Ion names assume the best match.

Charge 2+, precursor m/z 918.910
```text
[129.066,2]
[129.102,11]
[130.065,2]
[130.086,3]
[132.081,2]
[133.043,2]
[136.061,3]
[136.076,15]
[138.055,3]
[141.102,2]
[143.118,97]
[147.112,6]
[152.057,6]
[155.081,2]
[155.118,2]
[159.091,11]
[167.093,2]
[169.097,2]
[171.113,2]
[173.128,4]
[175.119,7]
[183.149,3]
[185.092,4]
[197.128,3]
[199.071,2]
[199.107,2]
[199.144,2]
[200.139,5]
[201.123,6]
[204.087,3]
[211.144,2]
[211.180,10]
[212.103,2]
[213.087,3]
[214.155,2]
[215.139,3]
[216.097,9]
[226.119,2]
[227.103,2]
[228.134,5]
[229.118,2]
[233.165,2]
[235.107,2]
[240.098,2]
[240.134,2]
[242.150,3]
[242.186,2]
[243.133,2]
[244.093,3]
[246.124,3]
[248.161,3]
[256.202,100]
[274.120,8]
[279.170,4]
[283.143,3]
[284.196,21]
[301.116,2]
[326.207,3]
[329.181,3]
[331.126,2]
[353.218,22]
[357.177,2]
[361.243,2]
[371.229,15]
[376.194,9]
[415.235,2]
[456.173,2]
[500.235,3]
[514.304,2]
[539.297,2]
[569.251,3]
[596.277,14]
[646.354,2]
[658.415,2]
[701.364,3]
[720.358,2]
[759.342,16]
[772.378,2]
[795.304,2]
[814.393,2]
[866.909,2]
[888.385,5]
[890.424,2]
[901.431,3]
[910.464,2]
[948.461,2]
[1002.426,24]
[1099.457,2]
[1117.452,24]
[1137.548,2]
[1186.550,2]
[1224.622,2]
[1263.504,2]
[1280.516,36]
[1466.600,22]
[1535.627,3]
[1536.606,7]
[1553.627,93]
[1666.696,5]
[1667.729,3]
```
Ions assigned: 136.076: Imm-Y | 143.118: a1 | 159.091: Imm-W | 171.113: b1 | 173.128: int IS-CO | 175.119: y1 | 201.123: int IS | 216.097: int NE-CO | 244.093: int NE | 246.124: int SW-CO | 256.202: a2 | 274.120: int SW | 284.196: b2 | 353.218: b3-H2O | 371.229: b3 | 376.194: y3 | 539.297: b4-H2O | 596.277: y5 | 759.342: y6 | 888.385: y7 | 1002.426: y8 | 1117.452: y9 | 1280.516: y10 | 1466.600: y11 | 1535.627: y12-H2O | 1536.606: y12-NH3 | 1553.627: y12
Possible identities:
#1 [Carbamidomethyl]-LISWYDNEYGYSNR [80%]
Neutral mass: 1835.805 Da

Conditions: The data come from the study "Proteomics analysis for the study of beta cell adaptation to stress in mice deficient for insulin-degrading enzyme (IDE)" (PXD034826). The sample was prepared from Mus musculus. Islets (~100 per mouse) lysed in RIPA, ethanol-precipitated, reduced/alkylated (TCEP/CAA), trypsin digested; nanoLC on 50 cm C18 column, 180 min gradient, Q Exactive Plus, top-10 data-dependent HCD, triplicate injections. Recorded for this sample: strain: NOD; material: pancreatic islets. Enzyme: trypsin. These are deconvoluted peaks, so an ion of higher charge, the precursor included, can appear at its 1+ m/z.